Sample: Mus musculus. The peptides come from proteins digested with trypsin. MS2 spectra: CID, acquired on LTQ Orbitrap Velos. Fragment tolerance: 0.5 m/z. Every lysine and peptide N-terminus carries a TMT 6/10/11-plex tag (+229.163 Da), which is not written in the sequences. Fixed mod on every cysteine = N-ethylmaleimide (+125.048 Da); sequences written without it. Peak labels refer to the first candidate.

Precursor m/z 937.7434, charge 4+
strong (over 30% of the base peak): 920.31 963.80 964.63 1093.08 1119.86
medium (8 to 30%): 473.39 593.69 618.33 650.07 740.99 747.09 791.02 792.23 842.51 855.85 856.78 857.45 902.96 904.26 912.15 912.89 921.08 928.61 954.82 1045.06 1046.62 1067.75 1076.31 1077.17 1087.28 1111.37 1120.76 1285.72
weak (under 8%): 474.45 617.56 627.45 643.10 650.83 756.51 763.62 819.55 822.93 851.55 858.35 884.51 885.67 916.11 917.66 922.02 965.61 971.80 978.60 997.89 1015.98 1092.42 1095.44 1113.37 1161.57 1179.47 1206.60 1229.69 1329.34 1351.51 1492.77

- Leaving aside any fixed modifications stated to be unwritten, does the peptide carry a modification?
  No modifications to list.

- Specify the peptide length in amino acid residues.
  30 amino acid residues.

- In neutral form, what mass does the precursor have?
  Neutral mass: 3746.944 Da; formula: (m/z − 1.00728) × 4.

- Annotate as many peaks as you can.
  963.80 -> b14++, 920.31 -> b13++, 1119.86 -> b17++, 1076.31 -> b16++, 473.39 -> y2, 855.85 -> b11++, 650.07 -> b8++, 912.15 -> y16++, 902.96 -> y16-H2O++, 593.69 -> b7++, 1179.47 -> y10, 617.56 -> y4, 474.45 -> y2 13C, 1161.57 -> y10-H2O, 1092.42 -> y9, 1492.77 -> y13-H2O, 819.55 -> y6

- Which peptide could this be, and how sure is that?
  KPSLVSDLPWEGASPQSPSFSGSEDSGSPK
Est. probability: 99%

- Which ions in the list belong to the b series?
  b7, b8, b11, b13, b14, b16 and b17.

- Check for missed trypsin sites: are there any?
  No missed cleavages.

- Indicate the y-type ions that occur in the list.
  y2, y4, y6, y9, y10 and y16.

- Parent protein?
  Beta-2-syntrophin (Sntb2, Q61235), residues 186 to 215.